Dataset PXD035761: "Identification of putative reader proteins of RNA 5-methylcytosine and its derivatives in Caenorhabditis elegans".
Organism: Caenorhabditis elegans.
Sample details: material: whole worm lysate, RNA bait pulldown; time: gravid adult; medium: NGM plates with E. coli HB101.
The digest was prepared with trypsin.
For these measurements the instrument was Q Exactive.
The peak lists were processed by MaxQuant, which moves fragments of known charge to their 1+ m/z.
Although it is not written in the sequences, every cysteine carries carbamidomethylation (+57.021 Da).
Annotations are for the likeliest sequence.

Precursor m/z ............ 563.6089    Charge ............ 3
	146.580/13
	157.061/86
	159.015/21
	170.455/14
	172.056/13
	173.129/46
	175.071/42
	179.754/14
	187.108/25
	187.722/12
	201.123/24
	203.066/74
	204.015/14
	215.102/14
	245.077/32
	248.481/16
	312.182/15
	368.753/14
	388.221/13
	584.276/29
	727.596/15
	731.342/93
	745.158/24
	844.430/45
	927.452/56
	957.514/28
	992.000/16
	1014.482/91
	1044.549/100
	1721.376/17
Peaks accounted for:
584.276,y5
731.342,y6 +F
844.430,y7 +I
957.514,y8 +I
1044.549,y9 +S
203.066,b2 +SD
175.071,a2
173.129,internal SI-CO
187.108,internal VS
201.123,internal SI
215.102,internal DV
245.077,internal DE
Best hit: SDEDVVSIIFNAHDK
Certainty: fairly confident, 90%
Theoretical neutral mass: 1687.8053 Da
Precursor error: -0.3 ppm
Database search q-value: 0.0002
Protein match: Uncharacterized protein ZK643.5 (ZK643.5, P30651)
Measured neutral mass: 1687.805 Da